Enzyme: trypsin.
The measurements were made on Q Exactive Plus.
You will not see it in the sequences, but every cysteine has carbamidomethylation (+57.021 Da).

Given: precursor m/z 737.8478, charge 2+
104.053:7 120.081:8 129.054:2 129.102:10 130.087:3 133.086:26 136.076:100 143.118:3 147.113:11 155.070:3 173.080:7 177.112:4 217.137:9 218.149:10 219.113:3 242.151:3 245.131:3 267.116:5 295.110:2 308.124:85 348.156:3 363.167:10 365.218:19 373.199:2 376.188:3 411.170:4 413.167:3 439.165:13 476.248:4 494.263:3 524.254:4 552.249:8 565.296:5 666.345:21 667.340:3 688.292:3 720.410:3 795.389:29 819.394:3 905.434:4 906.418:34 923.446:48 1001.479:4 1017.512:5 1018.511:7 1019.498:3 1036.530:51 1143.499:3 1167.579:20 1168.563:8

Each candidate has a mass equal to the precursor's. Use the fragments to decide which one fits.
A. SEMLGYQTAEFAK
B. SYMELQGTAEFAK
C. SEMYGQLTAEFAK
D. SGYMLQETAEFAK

D fits best. Counting the matched b and y ions gives 6 for A, 6 for B, 6 for C and 13 for D.

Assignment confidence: 99%
Peak annotations: immonium M at 104.05, immonium F at 120.08, y1-H2O+ at 129.10, y1-NH3+ at 130.09, immonium Y at 136.08, y1+ at 147.11, internal ML-CO at 217.14, y2+ at 218.15, internal FA at 219.11, internal LQ at 242.15, internal ML at 245.13, internal YM-CO at 267.12, internal YM at 295.11, b3+ at 308.12, internal AEF at 348.16, y3+ at 365.22, a4+ at 411.17, b4+ at 439.17, y4-H2O+ at 476.25, y4+ at 494.26, a5+ at 524.25, b5+ at 552.25, y5+ at 565.30, y6+ at 666.35, y7+ at 795.39, y8-H2O+ at 905.43, y8-NH3+ at 906.42, y8+ at 923.45, y9-H2O+ at 1018.51, y9-NH3+ at 1019.50, y9+ at 1036.53, y10+ at 1167.58